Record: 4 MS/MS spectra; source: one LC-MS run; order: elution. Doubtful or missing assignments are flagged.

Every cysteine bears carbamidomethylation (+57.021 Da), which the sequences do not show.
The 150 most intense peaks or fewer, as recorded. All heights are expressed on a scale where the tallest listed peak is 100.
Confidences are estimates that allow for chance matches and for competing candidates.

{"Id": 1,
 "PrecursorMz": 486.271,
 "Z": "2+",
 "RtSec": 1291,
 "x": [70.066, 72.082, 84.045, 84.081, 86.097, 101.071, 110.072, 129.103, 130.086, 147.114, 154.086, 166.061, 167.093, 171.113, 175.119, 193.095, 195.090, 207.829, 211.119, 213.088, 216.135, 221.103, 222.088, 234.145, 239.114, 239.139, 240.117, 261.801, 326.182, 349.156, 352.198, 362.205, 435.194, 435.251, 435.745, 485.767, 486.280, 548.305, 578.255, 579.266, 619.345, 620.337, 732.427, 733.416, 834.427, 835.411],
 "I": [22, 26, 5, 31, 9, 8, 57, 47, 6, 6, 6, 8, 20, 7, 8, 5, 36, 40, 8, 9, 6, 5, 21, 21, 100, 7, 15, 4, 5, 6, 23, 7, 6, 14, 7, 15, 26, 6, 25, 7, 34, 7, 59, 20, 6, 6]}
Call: THLASVQSK as its M+1 isotope (confidence 90%)
Fragment ions: 72.082 (V immonium) | 84.045 (Q-NH3 immonium) | 84.081 (K-NH3 immonium) | 86.097 (L/I immonium) | 101.071 (Q immonium) | 110.072 (H immonium) | 129.103 (y(1)-H2O) | 130.086 (y(1)-NH3) | 147.114 (y(1)) | 211.119 (a(2)) | 216.135 (y(2)-H2O) | 221.103 (b(2)-H2O) | 234.145 (y(2)) | 239.114 (b(2)) | 240.117 (b(2)+i) | 352.198 (b(3)) | 362.205 (y(3)) | 435.251 (y(8)²⁺) | 548.305 (y(5)) | 619.345 (y(6)) | 732.427 (y(7))

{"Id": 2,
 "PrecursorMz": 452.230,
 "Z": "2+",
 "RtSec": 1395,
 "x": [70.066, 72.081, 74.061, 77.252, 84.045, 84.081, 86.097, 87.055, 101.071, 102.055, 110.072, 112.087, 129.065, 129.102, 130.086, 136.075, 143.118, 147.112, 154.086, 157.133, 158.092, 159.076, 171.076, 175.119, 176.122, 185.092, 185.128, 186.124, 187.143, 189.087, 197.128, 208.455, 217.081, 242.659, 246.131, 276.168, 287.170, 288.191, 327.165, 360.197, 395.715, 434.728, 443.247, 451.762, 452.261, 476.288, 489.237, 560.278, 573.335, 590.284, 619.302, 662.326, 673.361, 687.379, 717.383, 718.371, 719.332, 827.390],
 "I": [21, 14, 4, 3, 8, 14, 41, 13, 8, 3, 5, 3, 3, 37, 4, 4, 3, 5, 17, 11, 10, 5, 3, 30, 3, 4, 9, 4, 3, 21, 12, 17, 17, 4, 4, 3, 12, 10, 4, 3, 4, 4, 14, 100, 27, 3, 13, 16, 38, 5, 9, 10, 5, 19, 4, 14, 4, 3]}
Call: SENPSITR (confidence 80%)
Fragment ions: 70.066 (P immonium) | 74.061 (T immonium) | 84.045 (E-H2O immonium) | 86.097 (L/I immonium) | 87.055 (N immonium) | 102.055 (E immonium) | 112.087 (R-NH3 immonium) | 158.092 (y(1)-NH3) | 175.119 (y(1)) | 176.122 (y(1)+i) | 189.087 (a(2)) | 217.081 (b(2)) | 276.168 (y(2)) | 287.170 (y(5)²⁺) | 476.288 (y(4)) | 573.335 (y(5)) | 687.379 (y(6))

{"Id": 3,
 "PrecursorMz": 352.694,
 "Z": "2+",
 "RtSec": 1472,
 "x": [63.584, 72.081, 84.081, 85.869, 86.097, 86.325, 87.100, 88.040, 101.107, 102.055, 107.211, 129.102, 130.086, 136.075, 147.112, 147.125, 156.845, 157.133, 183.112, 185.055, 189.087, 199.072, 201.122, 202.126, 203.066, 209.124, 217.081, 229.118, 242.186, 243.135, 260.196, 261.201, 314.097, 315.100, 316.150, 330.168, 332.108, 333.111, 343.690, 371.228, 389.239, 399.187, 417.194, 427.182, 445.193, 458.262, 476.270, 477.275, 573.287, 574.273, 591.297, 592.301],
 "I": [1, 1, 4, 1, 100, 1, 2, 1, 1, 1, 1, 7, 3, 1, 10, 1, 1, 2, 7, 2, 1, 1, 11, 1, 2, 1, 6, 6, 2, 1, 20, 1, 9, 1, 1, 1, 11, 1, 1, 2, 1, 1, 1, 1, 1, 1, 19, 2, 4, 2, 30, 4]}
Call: no reliable match

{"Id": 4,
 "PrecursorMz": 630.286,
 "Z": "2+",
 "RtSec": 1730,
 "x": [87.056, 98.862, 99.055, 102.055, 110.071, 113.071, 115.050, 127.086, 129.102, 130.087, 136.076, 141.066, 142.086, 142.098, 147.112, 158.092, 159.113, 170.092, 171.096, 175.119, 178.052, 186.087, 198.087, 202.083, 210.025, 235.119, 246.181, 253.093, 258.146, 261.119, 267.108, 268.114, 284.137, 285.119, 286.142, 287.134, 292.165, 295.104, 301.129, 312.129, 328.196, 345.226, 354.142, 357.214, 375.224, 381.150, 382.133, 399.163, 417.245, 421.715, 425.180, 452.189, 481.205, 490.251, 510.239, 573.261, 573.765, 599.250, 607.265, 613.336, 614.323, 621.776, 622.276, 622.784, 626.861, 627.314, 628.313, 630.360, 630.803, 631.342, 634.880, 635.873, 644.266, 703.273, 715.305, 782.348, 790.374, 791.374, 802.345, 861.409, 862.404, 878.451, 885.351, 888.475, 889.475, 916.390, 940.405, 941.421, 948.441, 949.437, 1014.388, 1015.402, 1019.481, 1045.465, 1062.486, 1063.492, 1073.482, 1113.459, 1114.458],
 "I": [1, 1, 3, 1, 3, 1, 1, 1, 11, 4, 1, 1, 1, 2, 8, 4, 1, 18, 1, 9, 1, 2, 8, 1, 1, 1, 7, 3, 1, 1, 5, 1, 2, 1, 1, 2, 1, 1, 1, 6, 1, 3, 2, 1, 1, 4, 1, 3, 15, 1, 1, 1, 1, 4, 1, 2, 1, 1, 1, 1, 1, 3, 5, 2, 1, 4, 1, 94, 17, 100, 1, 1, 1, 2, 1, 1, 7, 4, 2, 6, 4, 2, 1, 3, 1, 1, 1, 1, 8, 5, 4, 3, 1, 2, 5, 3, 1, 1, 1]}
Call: no reliable match

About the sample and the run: The sample originates from Amycolatopsis mediterranei S699. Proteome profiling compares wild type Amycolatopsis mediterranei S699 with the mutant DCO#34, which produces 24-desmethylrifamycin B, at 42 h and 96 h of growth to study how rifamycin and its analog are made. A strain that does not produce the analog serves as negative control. Proteins were subjected to digestion with trypsin. Spectra were acquired on Q Exactive.